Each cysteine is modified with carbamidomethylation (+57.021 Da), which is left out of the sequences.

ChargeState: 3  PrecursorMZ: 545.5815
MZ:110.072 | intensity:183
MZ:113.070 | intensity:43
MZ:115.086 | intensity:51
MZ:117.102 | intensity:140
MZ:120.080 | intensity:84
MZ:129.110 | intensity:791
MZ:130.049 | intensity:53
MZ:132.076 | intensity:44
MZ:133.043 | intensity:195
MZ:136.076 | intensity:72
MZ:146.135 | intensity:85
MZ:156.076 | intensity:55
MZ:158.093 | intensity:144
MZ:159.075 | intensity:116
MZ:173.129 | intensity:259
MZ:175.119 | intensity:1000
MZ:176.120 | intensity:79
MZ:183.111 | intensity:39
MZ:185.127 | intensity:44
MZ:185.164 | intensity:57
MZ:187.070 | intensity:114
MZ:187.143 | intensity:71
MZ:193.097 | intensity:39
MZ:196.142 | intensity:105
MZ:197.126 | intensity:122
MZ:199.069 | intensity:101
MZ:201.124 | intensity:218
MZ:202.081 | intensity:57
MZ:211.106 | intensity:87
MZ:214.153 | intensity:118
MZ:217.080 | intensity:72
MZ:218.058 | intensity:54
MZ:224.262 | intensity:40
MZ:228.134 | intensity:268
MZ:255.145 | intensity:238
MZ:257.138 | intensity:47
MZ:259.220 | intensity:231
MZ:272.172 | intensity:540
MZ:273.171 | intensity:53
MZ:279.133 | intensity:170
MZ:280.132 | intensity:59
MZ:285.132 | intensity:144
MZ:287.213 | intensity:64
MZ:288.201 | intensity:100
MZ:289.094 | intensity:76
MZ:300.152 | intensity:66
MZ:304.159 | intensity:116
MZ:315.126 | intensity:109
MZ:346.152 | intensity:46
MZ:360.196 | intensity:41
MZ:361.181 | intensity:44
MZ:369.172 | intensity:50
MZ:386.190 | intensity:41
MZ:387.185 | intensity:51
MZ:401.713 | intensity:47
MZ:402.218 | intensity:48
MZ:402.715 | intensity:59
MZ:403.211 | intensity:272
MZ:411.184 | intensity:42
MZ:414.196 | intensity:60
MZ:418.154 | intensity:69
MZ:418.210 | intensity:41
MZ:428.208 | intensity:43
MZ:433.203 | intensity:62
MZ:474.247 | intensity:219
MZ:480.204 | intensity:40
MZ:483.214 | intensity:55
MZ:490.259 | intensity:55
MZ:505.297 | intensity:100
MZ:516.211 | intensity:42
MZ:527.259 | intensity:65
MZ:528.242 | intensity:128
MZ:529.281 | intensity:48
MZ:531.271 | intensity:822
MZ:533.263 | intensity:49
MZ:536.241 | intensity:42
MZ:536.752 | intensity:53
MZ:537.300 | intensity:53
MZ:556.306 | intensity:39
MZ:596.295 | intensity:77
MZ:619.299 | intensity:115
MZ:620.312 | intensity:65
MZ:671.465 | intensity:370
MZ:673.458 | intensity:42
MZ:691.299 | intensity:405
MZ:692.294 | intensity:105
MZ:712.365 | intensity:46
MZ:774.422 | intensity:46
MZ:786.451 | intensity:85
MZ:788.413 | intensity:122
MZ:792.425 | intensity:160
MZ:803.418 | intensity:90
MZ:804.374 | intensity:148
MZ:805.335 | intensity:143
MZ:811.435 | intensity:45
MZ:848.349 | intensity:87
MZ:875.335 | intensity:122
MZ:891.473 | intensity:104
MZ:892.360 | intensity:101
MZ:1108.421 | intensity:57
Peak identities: {"immonium C(cam)": 133.043, "y1-NH3": 158.093, "y1": 175.119, "y1 iso1": 176.120, "b2-NH3": 211.106, "b2": 228.134, "y2-NH3": 255.145, "y2": 272.172, "internal CGA": 289.094, "internal GEL": 300.152, "internal QGE": 315.126, "y6²⁺": 346.152, "y3-NH3": 386.190, "internal GELS": 387.185, "y3": 403.211, "b4": 414.196, "internal SESN": 418.154, "y4": 474.247, "y5": 531.271, "b6-H2O": 596.295, "y6": 691.299, "y7": 805.335, "y8-NH3": 875.335, "y8": 892.360}
Leading candidate: VQGELSESNCGAMPR
Posterior probability: 0.99
Chemical formula: C64H107N21O25S2
Calculated monoisotopic mass: 1633.7188 Da
Precursor mass error: +2.3 ppm
Bonds covered: 10 of 14
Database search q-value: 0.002
From protein: Contactin-associated protein 1 (CNTNAP1, P78357)
Precursor neutral mass: 1633.723 Da

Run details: Species: Homo sapiens. Sample details: material: brain tissue, entorhinal cortex; clinical group: Alzheimer's disease (Braak stage III-IV); extract: NAS-d3 chemical acetylation, unenriched peptides (global proteome and acetylome). Protease for the digest: trypsin. Tandem mass spectra were obtained on Q Exactive HF by means of HCD fragmentation.